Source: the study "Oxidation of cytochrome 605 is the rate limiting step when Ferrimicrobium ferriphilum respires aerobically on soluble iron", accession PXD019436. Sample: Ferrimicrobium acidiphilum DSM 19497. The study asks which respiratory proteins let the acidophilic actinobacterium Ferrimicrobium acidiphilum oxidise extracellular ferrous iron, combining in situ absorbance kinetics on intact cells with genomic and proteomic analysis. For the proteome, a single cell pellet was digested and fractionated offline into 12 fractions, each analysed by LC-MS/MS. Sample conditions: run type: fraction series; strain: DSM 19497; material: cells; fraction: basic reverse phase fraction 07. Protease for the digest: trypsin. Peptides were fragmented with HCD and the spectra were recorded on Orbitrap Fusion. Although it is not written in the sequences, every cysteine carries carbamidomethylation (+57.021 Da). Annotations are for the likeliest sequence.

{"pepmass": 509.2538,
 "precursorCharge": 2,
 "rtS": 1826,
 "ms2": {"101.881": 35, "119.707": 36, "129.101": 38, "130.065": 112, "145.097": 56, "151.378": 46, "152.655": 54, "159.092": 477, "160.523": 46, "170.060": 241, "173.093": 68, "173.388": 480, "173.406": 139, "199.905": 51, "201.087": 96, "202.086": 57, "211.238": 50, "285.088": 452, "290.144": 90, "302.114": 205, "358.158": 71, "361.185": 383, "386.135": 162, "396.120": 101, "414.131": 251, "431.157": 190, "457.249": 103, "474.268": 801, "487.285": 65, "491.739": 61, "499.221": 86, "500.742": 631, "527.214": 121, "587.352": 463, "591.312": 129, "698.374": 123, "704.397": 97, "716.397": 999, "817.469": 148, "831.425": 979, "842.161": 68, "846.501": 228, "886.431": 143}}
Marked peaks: y2 at 290.144, y3 at 361.185, y4 at 474.268, y5 at 587.352, y6 at 716.397, y7 at 831.425, b2 at 302.114, b3 at 431.157, precursor-NH3²⁺ at 500.742, W immonium at 159.092
Peptide call: WDELLARD
How sure: 0.99
Close rivals: none
Formula: C45H68N12O15
Precursor mass error: +0.3 ppm
Explained intensity: 57%
Cleavages seen: 6 of 7
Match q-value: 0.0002
From protein: Pyruvate dehydrogenase E1 component (aceE, A0A0D8FY29)
Location: 352-359
Organism: Ferrimicrobium acidiphilum
Measured neutral mass: 1016.493 Da
Stretches of unproven order: R7-D8